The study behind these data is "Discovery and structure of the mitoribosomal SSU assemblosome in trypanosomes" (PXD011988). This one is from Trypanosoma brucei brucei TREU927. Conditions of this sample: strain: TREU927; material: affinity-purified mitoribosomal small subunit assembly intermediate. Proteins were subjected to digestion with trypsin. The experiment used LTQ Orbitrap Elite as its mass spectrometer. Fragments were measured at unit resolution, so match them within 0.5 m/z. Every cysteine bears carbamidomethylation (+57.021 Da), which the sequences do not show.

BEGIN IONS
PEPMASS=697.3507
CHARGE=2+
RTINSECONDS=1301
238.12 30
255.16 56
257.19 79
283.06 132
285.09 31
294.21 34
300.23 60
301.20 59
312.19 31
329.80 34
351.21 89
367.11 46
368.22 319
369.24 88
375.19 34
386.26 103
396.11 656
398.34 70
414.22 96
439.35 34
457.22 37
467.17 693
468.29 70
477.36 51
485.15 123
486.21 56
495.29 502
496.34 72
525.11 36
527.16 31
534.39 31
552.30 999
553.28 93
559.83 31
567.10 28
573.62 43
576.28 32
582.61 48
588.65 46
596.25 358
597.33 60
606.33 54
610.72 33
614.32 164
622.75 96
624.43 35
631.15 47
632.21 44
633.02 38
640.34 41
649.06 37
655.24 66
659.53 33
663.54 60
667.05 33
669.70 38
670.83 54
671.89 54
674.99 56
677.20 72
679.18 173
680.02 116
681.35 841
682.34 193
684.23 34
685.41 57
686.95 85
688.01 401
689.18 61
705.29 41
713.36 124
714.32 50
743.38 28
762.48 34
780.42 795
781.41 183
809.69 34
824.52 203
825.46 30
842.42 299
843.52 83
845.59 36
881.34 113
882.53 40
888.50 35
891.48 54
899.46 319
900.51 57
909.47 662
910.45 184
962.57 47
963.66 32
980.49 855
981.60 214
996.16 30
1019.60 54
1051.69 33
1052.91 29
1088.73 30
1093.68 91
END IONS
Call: EGGGLAEVEGPPGPK
Reliability: 99%
Could also be: none
PTMs: none; Molecular formula: C60H96N16O22; Calculated mass: 1392.6885 Da; Mass error: -1.2 ppm; Explained intensity: 74%; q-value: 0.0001; Protein's organism: Trypanosoma brucei; Precursor neutral mass: 1392.687 Da; Residues the ladder does not order: E1-G4, P12-K15
Assigned peaks: b4-H2O 283.06, a5 386.26, b5-H2O 396.11, y4 398.34, b5 414.22, a6 457.22, b6-H2O 467.17, b6-H2O isotope 468.29, b6 485.15, y5 495.29, y5 isotope 496.34, y6 552.30, y6 isotope 553.28, b7-H2O 596.25, b7-H2O isotope 597.33, b7 614.32, y7 681.35, y7 isotope 682.34, parent-H2O^2+ 688.01, b8 713.36, b8 isotope 714.32, y8-H2O 762.48, y8 780.42, y8 isotope 781.41, b9 842.42, b9 isotope 843.52, b10-H2O 881.34, b10-H2O isotope 882.53, y9-H2O 891.48, b10 899.46, b10 isotope 900.51, y9 909.47, y9 isotope 910.45, y10-H2O 962.57, y10-H2O isotope 963.66, y10 980.49, y10 isotope 981.60, y11 1093.68